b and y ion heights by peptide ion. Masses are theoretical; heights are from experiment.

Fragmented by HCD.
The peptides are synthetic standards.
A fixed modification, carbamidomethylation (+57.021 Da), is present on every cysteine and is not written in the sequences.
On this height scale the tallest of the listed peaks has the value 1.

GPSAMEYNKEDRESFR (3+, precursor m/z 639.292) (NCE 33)
  881.397/1.000 (y14(2+))
  802.362/0.760 (y12(2+))
  837.881/0.530 (y13(2+))
  736.842/0.470 (y11(2+))
  672.321/0.320 (y10(2+))
  155.081/0.180 (b2)
  242.114/0.140 (b3)
  590.789/0.090 (y9(2+))
  405.199/0.080 (y6(2+))
  694.363/0.070 (y5)
  313.151/0.060 (b4)
  175.119/0.050 (y1)
  347.685/0.050 (y5(2+))
  409.219/0.040 (y3)
  533.767/0.030 (y8(2+))
  538.262/0.020 (y4)
  809.390/0.020 (y6)
  444.191/0.010 (b5)
  469.720/0.010 (y7(2+))

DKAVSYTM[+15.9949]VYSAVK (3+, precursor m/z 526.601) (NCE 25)
  666.382/1.000 (y6)
  567.314/0.990 (y5)
  147.113/0.600 (y1)
  457.736/0.460 (y8(2+))
  813.417/0.440 (y7)
  664.330/0.370 (b6)
  414.235/0.290 (b4)
  404.250/0.240 (y4)
  407.212/0.240 (y7(2+))
  912.413/0.200 (b8)
  456.710/0.190 (b8(2+))
  501.267/0.140 (b5)
  765.378/0.140 (b7)
  383.193/0.130 (b7(2+))
  914.465/0.130 (y8)
  244.129/0.110 (b2)
  246.181/0.090 (y2)
  582.784/0.090 (y10(2+))
  539.268/0.080 (y9(2+))
  333.695/0.070 (y6(2+))
  284.160/0.060 (y5(2+))
  315.166/0.060 (b3)
  317.218/0.060 (y3)
  1011.482/0.040 (b9)
  506.244/0.030 (b9(2+))
  632.318/0.030 (y11(2+))
  332.669/0.020 (b6(2+))
  631.292/0.020 (b11(2+))
  1077.529/0.020 (y9)

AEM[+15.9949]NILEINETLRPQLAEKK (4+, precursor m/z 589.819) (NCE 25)
  713.904/1.000 (y12(2+))
  592.362/0.490 (y10(2+))
  575.249/0.440 (b5)
  656.883/0.410 (y11(2+))
  817.376/0.410 (b7)
  770.446/0.290 (y13(2+))
  834.968/0.280 (y14(2+))
  541.838/0.160 (y9(2+))
  688.333/0.160 (b6)
  719.396/0.150 (y18(3+))
  513.967/0.130 (y13(3+))
  476.272/0.090 (y12(3+))
  594.676/0.060 (y15(3+))
  930.460/0.060 (b8)
  462.165/0.050 (b4)
  891.510/0.050 (y15(2+))
  201.087/0.040 (b2)
  275.208/0.040 (y2)
  485.296/0.040 (y8(2+))
  147.113/0.020 (y1)
  348.122/0.020 (b3)
  407.245/0.020 (y7(2+))
  556.981/0.020 (y14(3+))
  813.483/0.020 (y7)
  475.287/0.010 (y4)
  588.372/0.010 (y5)

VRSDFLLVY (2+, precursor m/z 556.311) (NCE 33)
  831.472/1.000 (b7)
  718.388/0.600 (b6)
  182.081/0.280 (y1)
  930.541/0.190 (b8)
  281.150/0.160 (y2)
  605.304/0.160 (b5)
  458.236/0.060 (b4)
  359.698/0.030 (b6(2+))

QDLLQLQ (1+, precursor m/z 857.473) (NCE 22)
  711.404/1.000 (b6)
  598.320/0.860 (b5)
  388.219/0.510 (y3)
  470.261/0.420 (b4)
  357.177/0.220 (b3)
  501.303/0.210 (y4)
  614.387/0.130 (y5)
  260.160/0.100 (y2)
  147.076/0.060 (y1)
  244.093/0.040 (b2)